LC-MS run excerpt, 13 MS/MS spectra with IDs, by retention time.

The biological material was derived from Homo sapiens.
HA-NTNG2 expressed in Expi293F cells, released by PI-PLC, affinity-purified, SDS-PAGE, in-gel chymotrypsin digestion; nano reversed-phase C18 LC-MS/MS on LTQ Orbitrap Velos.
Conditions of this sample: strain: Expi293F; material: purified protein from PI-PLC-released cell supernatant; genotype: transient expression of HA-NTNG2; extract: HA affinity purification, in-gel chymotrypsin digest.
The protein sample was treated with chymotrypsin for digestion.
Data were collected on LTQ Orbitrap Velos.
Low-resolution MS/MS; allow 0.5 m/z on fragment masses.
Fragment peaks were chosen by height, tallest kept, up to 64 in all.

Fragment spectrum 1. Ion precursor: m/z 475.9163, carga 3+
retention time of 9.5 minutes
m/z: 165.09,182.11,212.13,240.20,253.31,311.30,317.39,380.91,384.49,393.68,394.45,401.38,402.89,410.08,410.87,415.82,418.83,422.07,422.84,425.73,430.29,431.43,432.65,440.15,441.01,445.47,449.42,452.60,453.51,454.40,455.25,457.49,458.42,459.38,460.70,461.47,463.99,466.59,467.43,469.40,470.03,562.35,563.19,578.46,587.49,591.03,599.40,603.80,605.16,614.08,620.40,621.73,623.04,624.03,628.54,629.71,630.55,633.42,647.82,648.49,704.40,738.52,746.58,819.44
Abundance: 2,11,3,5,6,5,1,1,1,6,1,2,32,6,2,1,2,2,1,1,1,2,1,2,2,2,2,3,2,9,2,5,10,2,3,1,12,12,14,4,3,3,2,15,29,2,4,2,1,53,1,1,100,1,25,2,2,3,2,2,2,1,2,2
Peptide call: GLTKSGGSDRTIAY, 99%
Explained intensity: 55%; From protein: Galectin-3-binding protein (LGALS3BP, Q08380); Organism: Homo sapiens
Peak assignments:
  182.11 y1+
  253.31 y2+
  449.42 y4-H2O+
  467.43 y4+
  469.40 b5-H2O+
  587.49 b12++
  614.08 b13-H2O++
  623.04 b13++
  628.54 y12++

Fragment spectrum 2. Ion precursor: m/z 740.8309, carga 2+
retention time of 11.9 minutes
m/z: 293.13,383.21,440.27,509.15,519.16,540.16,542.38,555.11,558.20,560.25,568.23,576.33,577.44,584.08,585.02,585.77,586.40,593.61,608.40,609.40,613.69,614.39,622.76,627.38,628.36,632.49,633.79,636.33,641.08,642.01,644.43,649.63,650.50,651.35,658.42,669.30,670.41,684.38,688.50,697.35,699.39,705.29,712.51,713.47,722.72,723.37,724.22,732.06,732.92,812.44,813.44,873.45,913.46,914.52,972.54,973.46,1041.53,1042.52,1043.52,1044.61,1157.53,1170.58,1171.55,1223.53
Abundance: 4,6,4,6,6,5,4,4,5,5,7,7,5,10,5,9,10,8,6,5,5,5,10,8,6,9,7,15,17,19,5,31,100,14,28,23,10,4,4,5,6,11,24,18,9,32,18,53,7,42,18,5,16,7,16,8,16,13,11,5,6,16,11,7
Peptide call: TRNPDDITQEEY, 99%
Explained intensity: 44%; From protein: Heat shock protein HSP 90-beta (HSP90AB1, P08238); Organism: Homo sapiens
Peak assignments:
  293.13 y2-H2O+
  440.27 y3+
  568.23 y4+
  585.77 b10++
  650.50 b11++
  669.30 y5+
  670.41 y5+ isotope
  699.39 b6+
  732.06 p-H2O++
  812.44 b7+
  813.44 b7+ isotope
  913.46 b8+
  914.52 b8+ isotope
  1041.53 b9+
  1042.52 b9+ isotope
  1170.58 b10+
  1171.55 b10+ isotope
  1223.53 y10+

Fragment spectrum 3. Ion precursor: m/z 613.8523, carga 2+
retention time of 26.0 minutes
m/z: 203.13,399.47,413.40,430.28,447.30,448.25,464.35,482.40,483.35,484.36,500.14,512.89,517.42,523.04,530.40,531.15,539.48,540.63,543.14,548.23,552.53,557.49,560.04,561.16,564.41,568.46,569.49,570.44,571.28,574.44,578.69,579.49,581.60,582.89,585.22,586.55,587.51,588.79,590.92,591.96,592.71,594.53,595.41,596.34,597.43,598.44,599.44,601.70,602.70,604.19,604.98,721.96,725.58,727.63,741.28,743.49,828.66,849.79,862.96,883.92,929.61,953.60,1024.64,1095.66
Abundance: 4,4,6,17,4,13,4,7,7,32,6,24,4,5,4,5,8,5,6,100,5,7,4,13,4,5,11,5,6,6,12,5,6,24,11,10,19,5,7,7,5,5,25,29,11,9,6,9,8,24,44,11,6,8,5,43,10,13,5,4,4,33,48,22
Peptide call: LIATSEQPIAAL, 99%
Explained intensity: 33%; From protein: Serine--tRNA ligase, cytoplasmic (SARS1, P49591); Organism: Homo sapiens
Peak assignments:
  203.13 y2+
  399.47 b4+
  484.36 y5+
  595.41 y6-NH3+
  604.98 p-H2O++
  725.58 b7-H2O+
  743.49 b7+
  828.66 y8+
  929.61 y9+
  953.60 b9+
  1024.64 b10+
  1095.66 b11+

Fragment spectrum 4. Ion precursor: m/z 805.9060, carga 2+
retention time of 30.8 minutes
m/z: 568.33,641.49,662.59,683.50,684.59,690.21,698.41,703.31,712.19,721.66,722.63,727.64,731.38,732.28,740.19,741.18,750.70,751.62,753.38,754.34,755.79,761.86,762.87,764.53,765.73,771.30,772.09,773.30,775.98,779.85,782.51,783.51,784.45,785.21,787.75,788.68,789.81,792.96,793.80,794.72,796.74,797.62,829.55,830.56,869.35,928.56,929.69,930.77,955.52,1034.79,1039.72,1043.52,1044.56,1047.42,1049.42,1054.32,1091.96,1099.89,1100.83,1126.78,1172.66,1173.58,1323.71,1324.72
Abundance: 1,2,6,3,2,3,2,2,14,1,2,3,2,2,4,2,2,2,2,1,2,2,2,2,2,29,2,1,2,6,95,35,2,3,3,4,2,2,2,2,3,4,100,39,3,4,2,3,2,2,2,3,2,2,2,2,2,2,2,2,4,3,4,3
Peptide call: VEPIEDVPC(cam)GNIVGL, 99%
Explained intensity: 67%; From protein: Elongation factor 2 (EEF2, P13639); Organism: Homo sapiens
Peak assignments:
  683.50 b6+
  684.59 b6+ isotope
  764.53 b7-H2O+
  782.51 b7+
  783.51 b7+ isotope
  829.55 y8+
  830.56 y8+ isotope
  928.56 y9+
  929.69 y9+ isotope
  1043.52 y10+
  1044.56 y10+ isotope
  1172.66 y11+
  1173.58 y11+ isotope
  1323.71 b12+
  1324.72 b12+ isotope

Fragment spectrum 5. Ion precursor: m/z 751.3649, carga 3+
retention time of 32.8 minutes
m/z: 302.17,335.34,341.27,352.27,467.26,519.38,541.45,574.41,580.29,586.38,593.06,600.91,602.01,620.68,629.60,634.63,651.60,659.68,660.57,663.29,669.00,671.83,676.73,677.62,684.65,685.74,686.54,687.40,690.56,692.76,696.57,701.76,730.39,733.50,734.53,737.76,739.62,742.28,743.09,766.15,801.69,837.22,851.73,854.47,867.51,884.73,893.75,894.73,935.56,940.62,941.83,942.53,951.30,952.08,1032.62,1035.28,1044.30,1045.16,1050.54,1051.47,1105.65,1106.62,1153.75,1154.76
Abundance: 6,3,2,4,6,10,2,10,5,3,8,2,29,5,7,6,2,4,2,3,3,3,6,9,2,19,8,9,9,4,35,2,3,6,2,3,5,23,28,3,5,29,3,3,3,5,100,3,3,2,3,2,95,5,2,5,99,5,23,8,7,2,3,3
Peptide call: KGEATVSFDDPPSAKAAIDWF, 99%
Explained intensity: 66%
Peak assignments:
  352.27 y2+
  467.26 y3+
  574.41 b11++
  580.29 y4+
  586.38 b6+
  602.01 y11++
  690.56 b20-H2O+++
  696.57 b20+++
  766.15 b15++
  801.69 b16++
  837.22 b17++
  893.75 b18++
  935.56 b9+
  951.30 b19++
  1044.30 b20++
  1050.54 b10+
  1051.47 b10+ isotope
  1105.65 y10+
  1106.62 y10+ isotope

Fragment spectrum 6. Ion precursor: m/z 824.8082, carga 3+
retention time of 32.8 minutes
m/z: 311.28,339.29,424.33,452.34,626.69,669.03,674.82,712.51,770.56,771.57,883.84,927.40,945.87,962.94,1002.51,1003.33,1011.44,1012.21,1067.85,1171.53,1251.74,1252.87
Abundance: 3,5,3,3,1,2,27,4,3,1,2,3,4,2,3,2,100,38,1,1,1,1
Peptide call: (pyro)-QNIIPASTGAAKAVGKVIPELNGKL, 90%
Explained intensity: 72%; From protein: Glyceraldehyde-3-phosphate dehydrogenase (GAPDH, P04406); Organism: Homo sapiens
Peak assignments:
  311.28 a3+
  339.29 b3+
  424.33 a4+
  452.34 b4+
  674.82 y21+++
  712.51 y22+++
  770.56 y7+
  771.57 y7+ isotope
  927.40 y19++
  1011.44 y21++

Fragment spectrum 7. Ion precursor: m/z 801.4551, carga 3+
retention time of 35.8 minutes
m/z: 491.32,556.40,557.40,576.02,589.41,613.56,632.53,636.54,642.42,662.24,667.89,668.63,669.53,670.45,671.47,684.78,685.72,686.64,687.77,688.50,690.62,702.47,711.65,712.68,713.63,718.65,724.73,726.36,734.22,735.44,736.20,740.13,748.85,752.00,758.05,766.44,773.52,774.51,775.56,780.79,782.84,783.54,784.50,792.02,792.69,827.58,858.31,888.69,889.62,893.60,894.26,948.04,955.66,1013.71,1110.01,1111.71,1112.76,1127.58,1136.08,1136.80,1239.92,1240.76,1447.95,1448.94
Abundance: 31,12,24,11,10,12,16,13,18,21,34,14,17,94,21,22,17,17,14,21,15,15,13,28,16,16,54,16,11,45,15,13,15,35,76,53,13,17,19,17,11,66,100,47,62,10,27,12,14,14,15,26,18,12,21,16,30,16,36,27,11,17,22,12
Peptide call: AIPSAAAAAAAAGRIAIPGLAGAGNSVL, 90%
Explained intensity: 22%; From protein: Polypyrimidine tract-binding protein 1 (PTBP1, P26599); Organism: Homo sapiens
Peak assignments:
  576.02 b14++
  632.53 b15++
  667.89 b16++
  688.50 y8+
  724.73 b17++
  792.69 b19-H2O++
  858.31 b20++
  893.60 b21++
  955.66 y11+
  1110.01 y26++
  1136.08 b27++
  1447.95 b17+
  1448.94 b17+ isotope

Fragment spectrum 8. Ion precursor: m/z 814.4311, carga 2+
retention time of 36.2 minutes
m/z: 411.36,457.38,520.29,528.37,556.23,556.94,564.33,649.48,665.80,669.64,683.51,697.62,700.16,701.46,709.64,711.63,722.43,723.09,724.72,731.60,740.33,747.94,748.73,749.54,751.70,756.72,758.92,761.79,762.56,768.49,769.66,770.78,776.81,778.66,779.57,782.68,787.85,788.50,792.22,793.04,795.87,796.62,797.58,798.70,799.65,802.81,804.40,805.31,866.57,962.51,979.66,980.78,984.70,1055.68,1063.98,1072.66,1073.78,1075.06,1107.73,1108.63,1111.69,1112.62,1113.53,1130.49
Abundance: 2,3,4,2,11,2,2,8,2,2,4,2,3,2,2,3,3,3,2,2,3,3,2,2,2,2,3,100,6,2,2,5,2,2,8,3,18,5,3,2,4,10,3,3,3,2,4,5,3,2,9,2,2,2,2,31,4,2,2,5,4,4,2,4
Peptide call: VEEVVPNVIEPSFGL, 90%
Explained intensity: 23%; From protein: Glycine--tRNA ligase (GARS1, P41250); Organism: Homo sapiens
Peak assignments:
  457.38 b4+
  520.29 y5+
  556.23 b5+
  649.48 y6+
  866.57 b8+
  979.66 b9+
  980.78 b9+ isotope
  1072.66 y10+
  1073.78 y10+ isotope
  1108.63 b10+

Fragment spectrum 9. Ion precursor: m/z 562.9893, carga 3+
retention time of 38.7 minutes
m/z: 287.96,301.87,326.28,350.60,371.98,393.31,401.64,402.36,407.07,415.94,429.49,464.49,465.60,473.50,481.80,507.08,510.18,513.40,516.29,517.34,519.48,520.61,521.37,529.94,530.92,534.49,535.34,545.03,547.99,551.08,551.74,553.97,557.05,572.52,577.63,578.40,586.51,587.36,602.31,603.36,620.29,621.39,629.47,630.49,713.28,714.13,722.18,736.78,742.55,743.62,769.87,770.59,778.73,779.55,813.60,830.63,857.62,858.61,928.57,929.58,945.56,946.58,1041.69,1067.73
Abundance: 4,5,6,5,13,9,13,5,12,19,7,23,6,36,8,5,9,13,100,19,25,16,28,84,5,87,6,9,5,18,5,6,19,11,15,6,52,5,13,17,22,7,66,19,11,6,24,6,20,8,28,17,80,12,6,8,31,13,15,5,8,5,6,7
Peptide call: QSPHGIPIDLLDRLL, 99%
Explained intensity: 71%; From protein: RuvB-like 2 (RUVBL2, Q9Y230); Organism: Homo sapiens
Peak assignments:
  371.98 y6++
  415.94 b8++
  429.49 y7++
  464.49 b9-H2O++
  473.50 b9++
  516.29 y4+
  517.34 y4+ isotope
  519.48 b14+++
  529.94 b10++
  534.49 y9++
  557.05 p-H2O+++
  586.51 b11++
  602.31 b6-H2O+
  603.36 b6-NH3+
  620.29 b6+
  621.39 b6+ isotope
  629.47 y5+
  630.49 y5+ isotope
  722.18 b13++
  736.78 y13++
  742.55 y6+
  743.62 y6+ isotope
  778.73 b14++
  830.63 b8+
  857.62 y7+
  858.61 y7+ isotope
  945.56 b9+
  946.58 b9+ isotope
  1067.73 y9+

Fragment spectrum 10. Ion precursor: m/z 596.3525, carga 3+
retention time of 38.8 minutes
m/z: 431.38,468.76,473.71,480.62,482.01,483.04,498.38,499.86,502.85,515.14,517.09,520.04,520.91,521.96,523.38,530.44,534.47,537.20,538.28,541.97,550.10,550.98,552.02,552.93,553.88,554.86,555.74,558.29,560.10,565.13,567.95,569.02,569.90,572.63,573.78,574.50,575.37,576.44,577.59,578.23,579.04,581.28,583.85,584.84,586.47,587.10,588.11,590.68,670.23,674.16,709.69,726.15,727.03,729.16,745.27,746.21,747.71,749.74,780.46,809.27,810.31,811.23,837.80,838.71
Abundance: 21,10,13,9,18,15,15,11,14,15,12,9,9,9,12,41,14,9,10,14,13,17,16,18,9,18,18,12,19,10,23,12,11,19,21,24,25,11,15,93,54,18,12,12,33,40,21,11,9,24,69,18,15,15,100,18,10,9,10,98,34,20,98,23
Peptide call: LGGAAAQEVIKIITKQF, 99%
Explained intensity: 27%; From protein: NEDD8-activating enzyme E1 regulatory subunit (NAE1, Q13564); Organism: Homo sapiens
Peak assignments:
  520.04 b11++
  523.38 y4+
  709.69 y12++
  745.27 y13++
  747.71 b15++
  809.27 y15++
  837.80 y16++

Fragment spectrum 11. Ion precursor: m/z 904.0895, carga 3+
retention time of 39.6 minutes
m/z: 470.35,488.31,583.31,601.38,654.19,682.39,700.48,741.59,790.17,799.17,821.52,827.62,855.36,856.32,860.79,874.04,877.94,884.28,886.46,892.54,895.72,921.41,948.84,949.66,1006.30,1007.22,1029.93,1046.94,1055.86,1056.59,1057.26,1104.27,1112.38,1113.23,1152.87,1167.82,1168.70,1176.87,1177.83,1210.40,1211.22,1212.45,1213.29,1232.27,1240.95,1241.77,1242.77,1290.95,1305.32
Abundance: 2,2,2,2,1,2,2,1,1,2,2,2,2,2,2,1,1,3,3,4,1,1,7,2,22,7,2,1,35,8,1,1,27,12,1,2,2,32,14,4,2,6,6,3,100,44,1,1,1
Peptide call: TEGAELVDSVLDVVRKESESC(cam)DC(cam)L, 99%
Explained intensity: 64%
Peak assignments:
  470.35 b5-H2O+
  583.31 b6-H2O+
  601.38 b6+
  700.48 b7+
  884.28 b9-H2O+
  948.84 y16++
  1006.30 y17++
  1055.86 y18++
  1112.38 y19++
  1176.87 y20++
  1210.40 b22++
  1212.45 y21++
  1240.95 y22++

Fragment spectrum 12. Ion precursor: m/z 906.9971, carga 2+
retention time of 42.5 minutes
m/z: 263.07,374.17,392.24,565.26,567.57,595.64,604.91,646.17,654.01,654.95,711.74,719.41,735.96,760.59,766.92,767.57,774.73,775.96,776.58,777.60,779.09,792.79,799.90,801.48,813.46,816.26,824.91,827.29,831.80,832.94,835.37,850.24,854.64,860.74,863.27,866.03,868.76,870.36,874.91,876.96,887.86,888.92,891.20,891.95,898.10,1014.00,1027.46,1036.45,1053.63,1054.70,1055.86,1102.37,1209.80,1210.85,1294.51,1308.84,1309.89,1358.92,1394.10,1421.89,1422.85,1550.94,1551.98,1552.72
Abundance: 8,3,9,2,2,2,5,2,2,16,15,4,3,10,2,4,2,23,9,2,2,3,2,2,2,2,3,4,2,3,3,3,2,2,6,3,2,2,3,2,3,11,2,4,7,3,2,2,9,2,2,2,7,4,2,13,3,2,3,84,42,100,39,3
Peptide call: DNLLEQNLIRVIEPF, 99%
Explained intensity: 75%; From protein: 26S proteasome non-ATPase regulatory subunit 11 (PSMD11, O00231); Organism: Homo sapiens
Peak assignments:
  263.07 y2+
  374.17 y3-H2O+
  392.24 y3+
  654.95 b11++
  711.74 b12++
  735.96 y12++
  760.59 y6+
  775.96 b13++
  898.10 p-H2O++
  1053.63 b9+
  1054.70 b9+ isotope
  1209.80 b10+
  1308.84 b11+
  1309.89 b11+ isotope
  1421.89 b12+
  1422.85 b12+ isotope
  1550.94 b13+
  1551.98 b13+ isotope

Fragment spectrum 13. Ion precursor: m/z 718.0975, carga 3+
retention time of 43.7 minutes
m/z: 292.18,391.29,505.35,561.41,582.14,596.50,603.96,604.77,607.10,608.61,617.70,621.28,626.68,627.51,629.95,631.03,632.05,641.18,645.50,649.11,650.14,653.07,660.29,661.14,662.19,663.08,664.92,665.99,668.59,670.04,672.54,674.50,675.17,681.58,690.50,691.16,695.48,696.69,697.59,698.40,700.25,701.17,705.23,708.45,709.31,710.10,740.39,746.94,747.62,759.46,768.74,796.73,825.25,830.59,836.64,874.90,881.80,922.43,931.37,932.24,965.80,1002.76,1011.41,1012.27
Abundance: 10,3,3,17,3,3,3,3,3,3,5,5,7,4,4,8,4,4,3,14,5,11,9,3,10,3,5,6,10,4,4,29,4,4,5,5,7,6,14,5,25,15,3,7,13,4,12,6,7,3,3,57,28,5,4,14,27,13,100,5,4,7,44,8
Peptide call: IAGKIIPAIATTTAAVVGLVC(cam)L, 99%
Explained intensity: 53%; From protein: Ubiquitin-like modifier-activating enzyme 1 (UBA1, P22314); Organism: Homo sapiens
Peak assignments:
  292.18 y2+
  391.29 y3+
  561.41 y5+
  596.50 b6+
  653.07 b14-H2O++
  660.29 y6+
  661.14 y6+ isotope
  662.19 b14++
  697.59 b15++
  759.46 y7+
  796.73 b17++
  825.25 b18++
  830.59 y8+
  881.80 b19++
  922.43 b20-H2O++
  931.37 b20++
  1011.41 b21++